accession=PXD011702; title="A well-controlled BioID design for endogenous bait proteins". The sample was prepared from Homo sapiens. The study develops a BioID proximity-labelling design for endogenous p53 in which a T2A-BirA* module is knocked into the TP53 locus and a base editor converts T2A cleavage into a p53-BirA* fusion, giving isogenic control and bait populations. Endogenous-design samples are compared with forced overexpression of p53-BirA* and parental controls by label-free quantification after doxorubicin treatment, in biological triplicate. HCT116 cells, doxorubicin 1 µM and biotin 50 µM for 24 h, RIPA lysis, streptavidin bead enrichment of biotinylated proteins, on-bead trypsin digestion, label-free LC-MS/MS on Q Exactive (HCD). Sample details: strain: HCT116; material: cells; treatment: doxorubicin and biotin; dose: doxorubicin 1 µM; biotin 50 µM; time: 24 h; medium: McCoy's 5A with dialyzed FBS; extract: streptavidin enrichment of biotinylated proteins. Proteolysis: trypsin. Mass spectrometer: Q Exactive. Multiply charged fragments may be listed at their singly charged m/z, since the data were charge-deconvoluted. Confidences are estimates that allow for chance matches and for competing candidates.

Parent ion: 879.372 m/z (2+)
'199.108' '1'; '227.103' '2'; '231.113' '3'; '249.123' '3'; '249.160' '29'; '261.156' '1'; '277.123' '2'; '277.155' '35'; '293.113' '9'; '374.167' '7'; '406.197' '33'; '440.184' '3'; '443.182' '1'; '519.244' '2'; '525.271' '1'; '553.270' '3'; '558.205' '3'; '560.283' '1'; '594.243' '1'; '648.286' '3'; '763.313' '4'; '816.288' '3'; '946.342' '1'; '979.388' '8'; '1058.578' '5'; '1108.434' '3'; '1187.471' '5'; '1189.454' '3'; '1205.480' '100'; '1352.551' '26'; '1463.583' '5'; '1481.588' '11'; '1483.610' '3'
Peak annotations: 199.108 (internal PE-CO); 227.103 (internal PE); 249.160 (a2+); 261.156 (y2+); 277.155 (b2+); 293.113 (internal YE); 406.197 (b3+); 440.184 (internal YEF); 443.182 (internal PETD); 519.244 (y4+); 525.271 (a4+); 553.270 (b4+); 558.205 (internal PETDD); 594.243 (y10-H2O++); 648.286 (y5+); 763.313 (y6+); 979.388 (y8+); 1108.434 (y9+); 1187.471 (y10-H2O+); 1205.480 (y10+); 1352.551 (y11+); 1463.583 (y12-H2O+); 1481.588 (y12+)
Candidates, best first:
1) IYEFPETDDEEENK - firm, 99%
Modified residues: none; Intensity explained: 91%; Bond coverage: 9 of 13; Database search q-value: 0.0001; Protein match: Septin-7 (SEPTIN7, Q16181); Residues: 222-235; Taxon: Homo sapiens; Neutral mass: 1756.729 Da; Stretches of unproven order: I1-Y2, T7-D8, N13-K14